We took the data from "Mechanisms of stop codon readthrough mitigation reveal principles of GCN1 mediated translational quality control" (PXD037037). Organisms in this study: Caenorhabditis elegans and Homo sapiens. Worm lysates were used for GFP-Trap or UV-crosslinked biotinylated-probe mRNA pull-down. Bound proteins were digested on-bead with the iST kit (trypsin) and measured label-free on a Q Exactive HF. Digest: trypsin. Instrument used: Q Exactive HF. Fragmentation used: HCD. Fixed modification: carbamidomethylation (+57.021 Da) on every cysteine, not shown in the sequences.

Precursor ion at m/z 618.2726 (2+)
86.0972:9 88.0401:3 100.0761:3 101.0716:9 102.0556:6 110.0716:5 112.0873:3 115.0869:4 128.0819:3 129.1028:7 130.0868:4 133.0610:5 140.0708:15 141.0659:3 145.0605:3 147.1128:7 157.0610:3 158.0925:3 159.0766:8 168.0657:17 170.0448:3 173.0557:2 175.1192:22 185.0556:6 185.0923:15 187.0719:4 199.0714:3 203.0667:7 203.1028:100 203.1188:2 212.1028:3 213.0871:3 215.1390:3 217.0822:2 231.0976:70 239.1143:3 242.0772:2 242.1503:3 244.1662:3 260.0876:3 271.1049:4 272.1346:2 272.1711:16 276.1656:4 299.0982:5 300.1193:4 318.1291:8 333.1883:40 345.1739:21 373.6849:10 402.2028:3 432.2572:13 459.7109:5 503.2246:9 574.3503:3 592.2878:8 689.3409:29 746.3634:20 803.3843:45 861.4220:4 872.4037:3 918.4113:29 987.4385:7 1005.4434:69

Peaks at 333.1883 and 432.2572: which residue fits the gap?
The observed gap, 99.0689, agrees with the residue mass of valine (V), 99.0684.

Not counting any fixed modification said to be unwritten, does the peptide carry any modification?
Yes - deamidation on N4.

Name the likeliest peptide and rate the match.
TESN[+0.9840]GGPCVGTR, probability 0.99

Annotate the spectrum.
175.1192 (y_1), 276.1656 (y_2), 333.1883 (y_3), 432.2572 (y_4), 592.2878 (y_5), 689.3409 (y_6), 345.1739 (y_6^2), 746.3634 (y_7), 373.6849 (y_7^2), 803.3843 (y_8), 918.4113 (y_9), 459.7109 (y_9^2), 1005.4434 (y_10), 503.2246 (y_10^2), 231.0976 (b_2), 318.1291 (b_3), 158.0925 (y_1-NH3), 987.4385 (y_10-H2O), 213.0871 (b_2-H2O), 300.1193 (b_3-H2O), 203.1028 (a_2), 141.0659 (internal GT-H2O), 145.0605 (internal N[+0.9840]G-CO), 159.0766 (internal GT), 173.0557 (internal N[+0.9840]G), 185.0556 (internal SN[+0.9840]-H2O), 199.0714 (internal ES-H2O), 203.0667 (internal SN[+0.9840]), 212.1028 (internal GGP), 217.0822 (internal ES), 242.0772 (internal SN[+0.9840]G-H2O), 260.0876 (internal SN[+0.9840]G), 102.0556 (imm E), 112.0873 (imm R-NH3)